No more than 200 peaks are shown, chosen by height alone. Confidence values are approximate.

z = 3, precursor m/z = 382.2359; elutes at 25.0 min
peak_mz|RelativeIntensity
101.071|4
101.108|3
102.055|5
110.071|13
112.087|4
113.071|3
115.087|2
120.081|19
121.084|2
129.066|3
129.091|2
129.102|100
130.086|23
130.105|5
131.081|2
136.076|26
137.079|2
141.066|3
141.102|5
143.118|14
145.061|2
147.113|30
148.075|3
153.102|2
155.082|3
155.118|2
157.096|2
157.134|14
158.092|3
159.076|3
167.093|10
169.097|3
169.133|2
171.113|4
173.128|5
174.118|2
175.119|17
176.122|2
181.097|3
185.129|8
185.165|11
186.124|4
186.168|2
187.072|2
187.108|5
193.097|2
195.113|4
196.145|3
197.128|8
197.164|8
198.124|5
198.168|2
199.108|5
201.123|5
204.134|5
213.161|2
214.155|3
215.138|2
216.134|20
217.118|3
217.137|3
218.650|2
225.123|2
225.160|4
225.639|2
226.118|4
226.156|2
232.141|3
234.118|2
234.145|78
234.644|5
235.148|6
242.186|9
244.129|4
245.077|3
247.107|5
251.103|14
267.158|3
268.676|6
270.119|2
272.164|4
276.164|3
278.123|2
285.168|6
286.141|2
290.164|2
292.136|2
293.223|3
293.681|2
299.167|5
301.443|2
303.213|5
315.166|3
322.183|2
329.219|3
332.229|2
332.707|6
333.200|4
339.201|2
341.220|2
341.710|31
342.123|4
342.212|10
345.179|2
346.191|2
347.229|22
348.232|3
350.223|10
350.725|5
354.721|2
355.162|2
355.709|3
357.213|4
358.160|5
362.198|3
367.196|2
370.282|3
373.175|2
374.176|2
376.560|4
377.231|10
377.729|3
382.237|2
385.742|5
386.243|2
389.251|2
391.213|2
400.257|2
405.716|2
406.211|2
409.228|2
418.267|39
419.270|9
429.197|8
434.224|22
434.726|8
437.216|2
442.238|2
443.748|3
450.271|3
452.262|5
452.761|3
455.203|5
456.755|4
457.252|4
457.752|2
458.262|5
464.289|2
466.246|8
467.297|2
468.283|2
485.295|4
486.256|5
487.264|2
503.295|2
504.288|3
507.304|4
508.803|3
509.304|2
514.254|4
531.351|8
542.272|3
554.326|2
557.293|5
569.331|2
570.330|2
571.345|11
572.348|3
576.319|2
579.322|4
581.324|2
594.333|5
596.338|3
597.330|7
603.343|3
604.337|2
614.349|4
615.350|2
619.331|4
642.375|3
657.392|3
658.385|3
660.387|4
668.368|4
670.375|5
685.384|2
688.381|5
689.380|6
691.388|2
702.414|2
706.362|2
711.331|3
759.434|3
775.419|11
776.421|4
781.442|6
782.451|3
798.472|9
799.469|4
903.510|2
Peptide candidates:
* KLKDELAISK (confident)
Modified residues: none; Calculated mass: 1143.6863 Da; Precursor error: -0.4 ppm; Share of listed intensity explained: 44%; Bond coverage: 9 of 9; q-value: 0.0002; Precursor neutral mass: 1143.686 Da; Residues whose order the peaks leave open: none
Annotation: 101.108 = a1 | 102.055 = immonium E | 129.102 = y1-H2O | 130.086 = y1-NH3 | 130.105 = y1-H2O iso1 | 147.113 = y1 | 174.118 = y3²⁺ | 201.123 = y4-NH3²⁺ | 216.134 = y2-H2O | 217.118 = y2-NH3 | 217.137 = y2-H2O iso1 | 225.160 = b2-NH3 | 234.145 = y2 | 235.148 = y2 iso1 | 242.186 = b2 | 299.167 = b5-NH3²⁺ | 322.183 = y6-NH3²⁺ | 329.219 = y3-H2O | 347.229 = y3 | 348.232 = y3 iso1 | 355.162 = int. KDE-H2O | 355.709 = b6-NH3²⁺ | 357.213 = int. LKD | 358.160 = int. DEL | 370.282 = b3 | 373.175 = int. KDE | 376.560 = precursor-NH3³⁺ | 382.237 = precursor³⁺ | 400.257 = y4-H2O | 418.267 = y4 | 419.270 = y4 iso1 | 429.197 = int. DELA | 443.748 = y8-NH3²⁺ | 452.262 = y8²⁺ | 452.761 = y8²⁺ iso1 | 467.297 = b4-H2O | 468.283 = b4-NH3 | 486.256 = int. LKDE | 487.264 = int. LKDE iso1 | 508.803 = y9²⁺ | 509.304 = y9²⁺ iso1 | 531.351 = y5 | 596.338 = b5-H2O | 597.330 = b5-NH3 | 614.349 = b5 | 615.350 = b5 iso1 | 660.387 = y6 | 775.419 = y7 | 776.421 = y7 iso1 | 781.442 = b7-NH3 | 782.451 = b7-NH3 iso1 | 798.472 = b7 | 799.469 = b7 iso1 | 903.510 = y8

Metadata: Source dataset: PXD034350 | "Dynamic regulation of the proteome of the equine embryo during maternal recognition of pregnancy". Organism: Equus caballus. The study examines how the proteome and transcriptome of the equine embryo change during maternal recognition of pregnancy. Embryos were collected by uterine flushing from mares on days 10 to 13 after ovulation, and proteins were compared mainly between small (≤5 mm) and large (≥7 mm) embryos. Proteins were proteolysed with trypsin. Spectra were acquired by HCD fragmentation; the instrument was Q Exactive HF.